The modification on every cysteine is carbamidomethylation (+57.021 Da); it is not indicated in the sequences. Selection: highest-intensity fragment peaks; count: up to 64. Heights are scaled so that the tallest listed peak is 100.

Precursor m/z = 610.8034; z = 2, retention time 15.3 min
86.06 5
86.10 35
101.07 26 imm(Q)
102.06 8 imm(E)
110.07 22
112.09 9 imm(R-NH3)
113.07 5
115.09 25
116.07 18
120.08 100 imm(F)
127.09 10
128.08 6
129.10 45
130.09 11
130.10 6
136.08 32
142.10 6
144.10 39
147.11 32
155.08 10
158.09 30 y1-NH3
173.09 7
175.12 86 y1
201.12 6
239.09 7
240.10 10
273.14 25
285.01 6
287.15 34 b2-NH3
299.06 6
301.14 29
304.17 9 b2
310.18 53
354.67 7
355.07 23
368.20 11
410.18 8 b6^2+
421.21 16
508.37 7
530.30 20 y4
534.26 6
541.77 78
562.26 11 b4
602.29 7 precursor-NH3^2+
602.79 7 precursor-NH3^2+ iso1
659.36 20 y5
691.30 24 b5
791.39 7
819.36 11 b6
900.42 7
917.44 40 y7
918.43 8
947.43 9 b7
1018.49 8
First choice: FREEEQQVR (confident, 99%)
Precursor error: -1.9 ppm
Intensity explained: 42%
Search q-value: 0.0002
Species: Homo sapiens
Precursor neutral mass: 1219.592 Da
Order taken from the database: F1-R2

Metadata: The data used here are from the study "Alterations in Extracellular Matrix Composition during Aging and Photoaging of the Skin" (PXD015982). The sample derives from Homo sapiens. Experimental condition: material: skin, hip. Digested with trypsin. Instrument | LTQ Orbitrap Velos.